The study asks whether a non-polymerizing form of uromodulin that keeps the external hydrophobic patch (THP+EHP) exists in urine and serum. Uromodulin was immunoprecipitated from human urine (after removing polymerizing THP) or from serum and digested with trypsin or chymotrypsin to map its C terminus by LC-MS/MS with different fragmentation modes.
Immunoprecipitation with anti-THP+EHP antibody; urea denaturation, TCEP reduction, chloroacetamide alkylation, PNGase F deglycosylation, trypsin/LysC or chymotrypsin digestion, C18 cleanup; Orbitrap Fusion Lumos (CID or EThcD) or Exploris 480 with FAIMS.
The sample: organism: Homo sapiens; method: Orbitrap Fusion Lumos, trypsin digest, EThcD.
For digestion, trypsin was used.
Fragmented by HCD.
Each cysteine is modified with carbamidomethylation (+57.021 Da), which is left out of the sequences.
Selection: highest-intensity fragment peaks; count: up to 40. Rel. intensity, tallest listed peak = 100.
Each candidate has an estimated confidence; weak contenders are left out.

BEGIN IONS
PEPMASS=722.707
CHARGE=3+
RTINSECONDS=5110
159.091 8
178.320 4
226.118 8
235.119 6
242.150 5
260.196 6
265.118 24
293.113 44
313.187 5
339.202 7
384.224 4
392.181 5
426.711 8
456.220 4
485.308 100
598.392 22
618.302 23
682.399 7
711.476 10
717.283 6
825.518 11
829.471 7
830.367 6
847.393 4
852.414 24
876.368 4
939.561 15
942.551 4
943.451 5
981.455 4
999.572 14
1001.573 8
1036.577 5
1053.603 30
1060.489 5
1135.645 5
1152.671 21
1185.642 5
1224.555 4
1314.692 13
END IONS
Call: RNQAIVFLGWEPHPMNTR
Estimated confidence: highly likely
Molecular formula: C97H148N30O25S
Monoisotopic mass: 2165.0953 Da
Share of listed intensity explained: 25%
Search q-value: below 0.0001
Neutral mass: 2165.099 Da
Order taken from the database: R1-V6, P12-H13, P14-R18
Identified fragments:
m/z 852.414: y7
m/z 618.302: y5
m/z 999.572: b9
m/z 1314.692: b11
m/z 426.711: y7^2
m/z 159.091: imm(W)
m/z 829.471: b7
m/z 682.399: b6
m/z 313.187: internal QAI
m/z 1185.642: b10
m/z 1224.555: y10
m/z 942.551: b8
m/z 981.455: y8
Probably co-isolated: YEVNNNLLPQIK/2 at m/z 722.90, with y2 260.196, b2 293.113, b3 392.181, y4 485.308, y5 598.392, y6 711.476, y7 825.518, b7 847.393, y8 939.561, y9 1053.603, y10 1152.671